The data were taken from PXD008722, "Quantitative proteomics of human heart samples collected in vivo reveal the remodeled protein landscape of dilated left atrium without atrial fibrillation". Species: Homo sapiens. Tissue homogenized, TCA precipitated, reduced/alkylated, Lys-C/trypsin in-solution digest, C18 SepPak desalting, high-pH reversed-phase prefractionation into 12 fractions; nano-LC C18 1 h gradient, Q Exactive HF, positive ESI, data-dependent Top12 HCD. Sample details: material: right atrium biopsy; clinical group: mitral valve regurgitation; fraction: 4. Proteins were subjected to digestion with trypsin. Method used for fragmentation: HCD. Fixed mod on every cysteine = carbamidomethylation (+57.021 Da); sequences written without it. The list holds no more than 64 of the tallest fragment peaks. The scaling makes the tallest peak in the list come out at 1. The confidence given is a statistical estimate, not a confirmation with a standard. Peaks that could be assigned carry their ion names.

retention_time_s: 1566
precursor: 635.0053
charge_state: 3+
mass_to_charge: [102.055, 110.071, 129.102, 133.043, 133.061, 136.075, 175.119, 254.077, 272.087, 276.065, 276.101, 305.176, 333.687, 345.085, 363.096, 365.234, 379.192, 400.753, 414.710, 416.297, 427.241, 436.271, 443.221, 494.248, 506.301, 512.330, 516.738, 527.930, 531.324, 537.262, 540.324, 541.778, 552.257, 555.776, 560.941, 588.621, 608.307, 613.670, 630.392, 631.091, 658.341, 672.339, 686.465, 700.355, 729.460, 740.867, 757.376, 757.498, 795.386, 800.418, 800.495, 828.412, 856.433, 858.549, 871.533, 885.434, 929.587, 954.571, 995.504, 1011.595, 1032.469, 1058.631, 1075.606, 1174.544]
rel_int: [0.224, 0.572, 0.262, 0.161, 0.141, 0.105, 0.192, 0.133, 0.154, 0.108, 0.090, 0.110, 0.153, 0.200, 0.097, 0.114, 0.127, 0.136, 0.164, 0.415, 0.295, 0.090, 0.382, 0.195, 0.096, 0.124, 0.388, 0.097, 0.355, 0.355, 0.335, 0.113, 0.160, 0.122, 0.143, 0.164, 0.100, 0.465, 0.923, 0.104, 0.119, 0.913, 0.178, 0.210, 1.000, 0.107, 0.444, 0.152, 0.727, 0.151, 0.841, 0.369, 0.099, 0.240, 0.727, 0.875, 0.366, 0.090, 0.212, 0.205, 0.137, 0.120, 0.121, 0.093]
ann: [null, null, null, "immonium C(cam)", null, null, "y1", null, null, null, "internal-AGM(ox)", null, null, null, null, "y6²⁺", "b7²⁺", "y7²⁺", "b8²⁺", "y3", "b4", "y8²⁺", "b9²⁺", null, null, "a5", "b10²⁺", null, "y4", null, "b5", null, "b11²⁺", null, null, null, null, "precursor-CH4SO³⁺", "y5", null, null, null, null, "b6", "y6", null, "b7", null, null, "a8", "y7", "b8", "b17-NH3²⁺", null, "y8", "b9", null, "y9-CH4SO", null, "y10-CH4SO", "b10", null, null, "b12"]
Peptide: RAAQLCGAGM(ox)AAVVDKIR
Confidence in the match: very high
Modifications: oxidation on M10 | Formula: C78H139N27O24S2 | Theoretical neutral mass: 1901.9928 Da | Mass error: +0.7 ppm | Bonds covered: 13 of 17 | From protein: Hexokinase-1 (HK1, P19367) | Protein positions: 829-846 | Organism: Homo sapiens | Order not fixed by the main ion series: R1-Q4, K16-I17